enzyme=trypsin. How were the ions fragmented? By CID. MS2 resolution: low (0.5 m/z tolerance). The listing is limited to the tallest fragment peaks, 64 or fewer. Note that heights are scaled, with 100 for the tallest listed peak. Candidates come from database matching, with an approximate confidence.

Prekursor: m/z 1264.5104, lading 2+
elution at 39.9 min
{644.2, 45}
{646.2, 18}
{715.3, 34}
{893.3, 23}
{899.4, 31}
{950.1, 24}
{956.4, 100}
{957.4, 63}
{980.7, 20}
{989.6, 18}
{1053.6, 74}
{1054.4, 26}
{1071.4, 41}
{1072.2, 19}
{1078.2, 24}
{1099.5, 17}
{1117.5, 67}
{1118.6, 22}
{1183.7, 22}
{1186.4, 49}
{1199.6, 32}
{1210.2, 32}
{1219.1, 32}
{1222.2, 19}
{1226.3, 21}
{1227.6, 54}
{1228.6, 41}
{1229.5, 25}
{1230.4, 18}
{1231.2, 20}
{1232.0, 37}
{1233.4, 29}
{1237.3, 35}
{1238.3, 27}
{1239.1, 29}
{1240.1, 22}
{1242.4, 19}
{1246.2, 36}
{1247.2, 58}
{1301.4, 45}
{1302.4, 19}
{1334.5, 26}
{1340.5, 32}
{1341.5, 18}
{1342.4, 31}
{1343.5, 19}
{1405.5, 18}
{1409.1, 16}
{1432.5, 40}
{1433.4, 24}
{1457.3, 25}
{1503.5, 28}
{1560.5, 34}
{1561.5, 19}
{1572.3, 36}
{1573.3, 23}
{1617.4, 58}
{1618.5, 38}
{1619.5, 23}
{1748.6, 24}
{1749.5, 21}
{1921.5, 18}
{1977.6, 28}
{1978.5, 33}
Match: MYQGAGGDMGGAMDDDGPSAGASGAGPK 99%
Formula: C100H154N30O41S3
Monoisotopic mass: 2527.0050 Da
Backbone bonds with an ion: 15 of 27
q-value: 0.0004
Neutral mass: 2527.006 Da
Order not fixed by the main ion series: M1-Y2, G4-A5, G6-D8, P18-S19, G21-K28
Fragment assignments: 644.2 [y8] | 715.3 [y9] | 899.4 [y11] | 956.4 [y12] | 1071.4 [y13] | 1186.4 [y14] | 1301.4 [y15] | 1432.5 [y16] | 1503.5 [y17] | 1560.5 [y18] | 1617.4 [y19] | 1748.6 [y20] | 1977.6 [y23] | 989.6 [y23^2] | 1053.6 [y25^2] | 1117.5 [y26^2] | 1342.4 [b14] | 1457.3 [b15] | 1572.3 [b16] | 893.3 [b9-H2O] | 950.1 [b10-H2O] | 1078.2 [b12-H2O] | 1210.2 [b13-NH3] | 957.4 [y12 13C] | 1072.2 [y13 13C] | 1302.4 [y15 13C] | 1343.5 [b14 13C] | 1433.4 [y16 13C] | 1561.5 [y18 13C] | 1573.3 [b16 13C] | 1618.5 [y19 13C] | 1749.5 [y20 13C] | 1978.5 [y23 13C]